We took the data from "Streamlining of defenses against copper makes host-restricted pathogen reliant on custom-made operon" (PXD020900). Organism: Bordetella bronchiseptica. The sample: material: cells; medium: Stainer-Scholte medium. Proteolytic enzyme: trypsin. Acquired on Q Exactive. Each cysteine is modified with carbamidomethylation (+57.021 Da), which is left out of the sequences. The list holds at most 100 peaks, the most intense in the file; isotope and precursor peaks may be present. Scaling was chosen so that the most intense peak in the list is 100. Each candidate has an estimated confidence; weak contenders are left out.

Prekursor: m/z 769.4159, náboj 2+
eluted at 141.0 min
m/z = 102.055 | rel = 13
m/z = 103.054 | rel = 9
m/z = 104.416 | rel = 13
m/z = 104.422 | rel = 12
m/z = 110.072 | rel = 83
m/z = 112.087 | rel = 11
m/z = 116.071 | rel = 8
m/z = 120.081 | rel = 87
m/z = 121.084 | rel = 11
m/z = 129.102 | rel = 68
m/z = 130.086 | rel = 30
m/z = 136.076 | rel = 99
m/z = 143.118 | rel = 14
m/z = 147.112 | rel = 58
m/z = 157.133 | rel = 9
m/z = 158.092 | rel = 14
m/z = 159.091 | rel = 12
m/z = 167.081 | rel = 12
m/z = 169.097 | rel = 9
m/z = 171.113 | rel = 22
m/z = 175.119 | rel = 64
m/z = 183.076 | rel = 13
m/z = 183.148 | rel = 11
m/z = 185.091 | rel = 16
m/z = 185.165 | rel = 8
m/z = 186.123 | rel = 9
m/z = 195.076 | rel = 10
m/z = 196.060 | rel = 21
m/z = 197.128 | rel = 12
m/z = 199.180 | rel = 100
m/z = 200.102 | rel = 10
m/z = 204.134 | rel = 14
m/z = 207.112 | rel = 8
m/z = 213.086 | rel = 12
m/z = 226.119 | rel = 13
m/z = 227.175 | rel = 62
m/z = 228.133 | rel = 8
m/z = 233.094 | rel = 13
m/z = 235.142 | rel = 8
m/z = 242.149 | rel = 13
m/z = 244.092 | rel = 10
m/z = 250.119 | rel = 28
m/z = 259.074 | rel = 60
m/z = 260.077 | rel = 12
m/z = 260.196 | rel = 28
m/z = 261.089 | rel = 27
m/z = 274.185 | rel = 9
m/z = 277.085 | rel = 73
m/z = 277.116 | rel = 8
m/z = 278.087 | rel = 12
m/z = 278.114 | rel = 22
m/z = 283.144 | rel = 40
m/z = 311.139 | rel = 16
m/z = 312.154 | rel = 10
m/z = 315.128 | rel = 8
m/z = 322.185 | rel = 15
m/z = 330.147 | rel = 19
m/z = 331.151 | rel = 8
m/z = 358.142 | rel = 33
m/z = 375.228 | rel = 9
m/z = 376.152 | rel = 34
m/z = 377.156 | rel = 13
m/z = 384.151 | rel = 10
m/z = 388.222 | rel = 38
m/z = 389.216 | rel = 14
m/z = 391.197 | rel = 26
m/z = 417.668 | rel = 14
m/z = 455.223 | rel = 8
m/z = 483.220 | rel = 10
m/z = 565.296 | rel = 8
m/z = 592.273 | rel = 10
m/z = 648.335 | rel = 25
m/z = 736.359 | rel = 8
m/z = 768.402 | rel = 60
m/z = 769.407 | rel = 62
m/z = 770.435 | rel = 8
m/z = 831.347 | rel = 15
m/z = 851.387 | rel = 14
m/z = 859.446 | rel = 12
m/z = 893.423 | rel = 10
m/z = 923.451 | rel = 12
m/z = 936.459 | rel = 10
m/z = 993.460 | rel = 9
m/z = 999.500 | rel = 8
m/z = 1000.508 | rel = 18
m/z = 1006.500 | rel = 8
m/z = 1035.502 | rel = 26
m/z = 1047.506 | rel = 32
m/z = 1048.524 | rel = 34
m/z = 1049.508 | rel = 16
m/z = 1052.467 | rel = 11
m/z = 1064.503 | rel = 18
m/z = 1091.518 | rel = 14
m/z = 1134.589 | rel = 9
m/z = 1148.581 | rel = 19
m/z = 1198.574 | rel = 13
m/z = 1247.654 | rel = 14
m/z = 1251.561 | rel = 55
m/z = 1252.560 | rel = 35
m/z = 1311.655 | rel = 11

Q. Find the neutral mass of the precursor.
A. Neutral mass = 2 × (m/z − 1.00728) = 1536.817 Da.

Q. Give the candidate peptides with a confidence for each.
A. LILGAFGM[Oxidation]TDKDIK, almost certain, 99%

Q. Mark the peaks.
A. 120.081: imm. F, 121.084: imm. F M+1, 129.102: y1-H2O, 130.086: y1-NH3, 147.112: y1, 199.180: a2, 227.175: b2, 242.149: int LGA, 260.196: y2, 375.228: y3, 389.216: int LGAF, 859.446: y8-CH4SO, 923.451: y8, 1035.502: b10, 1198.574: y11, 1247.654: y12-CH4SO, 1311.655: y12

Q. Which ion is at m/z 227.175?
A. At m/z 227.175: b2, corresponding to the first 2 residues (LI), charge 1+.

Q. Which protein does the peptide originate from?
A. TRAP transporter solute receptor, TAXI family (L490_4785, A0ABR4RGU3), residues 155 to 168.

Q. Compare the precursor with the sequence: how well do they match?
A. That is an error of -3.2 ppm, since the calculated m/z is 769.4184.

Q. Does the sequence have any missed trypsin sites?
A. Missed cleavage count: 1; located after K11.